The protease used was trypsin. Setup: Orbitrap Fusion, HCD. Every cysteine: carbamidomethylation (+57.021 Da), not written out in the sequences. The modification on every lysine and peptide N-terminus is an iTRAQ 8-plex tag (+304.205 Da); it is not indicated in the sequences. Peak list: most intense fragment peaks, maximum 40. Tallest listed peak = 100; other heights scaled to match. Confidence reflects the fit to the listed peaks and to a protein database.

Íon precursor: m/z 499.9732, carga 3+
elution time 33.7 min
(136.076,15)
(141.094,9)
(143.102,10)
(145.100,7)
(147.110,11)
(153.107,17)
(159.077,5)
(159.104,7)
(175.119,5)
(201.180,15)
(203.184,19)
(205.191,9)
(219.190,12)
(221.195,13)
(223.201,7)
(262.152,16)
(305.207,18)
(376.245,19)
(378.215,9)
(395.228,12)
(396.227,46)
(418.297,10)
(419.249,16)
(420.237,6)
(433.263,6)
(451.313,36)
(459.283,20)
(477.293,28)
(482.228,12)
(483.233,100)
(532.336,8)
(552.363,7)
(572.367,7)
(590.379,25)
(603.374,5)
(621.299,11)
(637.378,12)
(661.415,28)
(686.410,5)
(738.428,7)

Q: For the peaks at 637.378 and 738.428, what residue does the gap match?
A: Between the peaks lies a gap of 101.050, matching threonine (T), for which the residue mass is 101.048.

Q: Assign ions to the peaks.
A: {"376.245": "b1", "419.249": "y5++", "451.313": "y1", "459.283": "b2-H2O", "477.293": "b2", "572.367": "b3-H2O", "590.379": "b3", "637.378": "y3", "661.415": "b4", "738.428": "y4"}

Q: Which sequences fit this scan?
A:
* ATIAVTGEK (confidence 99%)

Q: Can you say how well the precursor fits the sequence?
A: A theoretical m/z of 499.9747 puts the error at -3.1 ppm.

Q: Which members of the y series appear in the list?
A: y1, y3, y4 and y5.

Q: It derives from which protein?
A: Myosin-2 (MYH2, Q9TV63), residues 197 to 205; it is shared, with other genes numbering 5.

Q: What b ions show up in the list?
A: b1, b2, b3 and b4.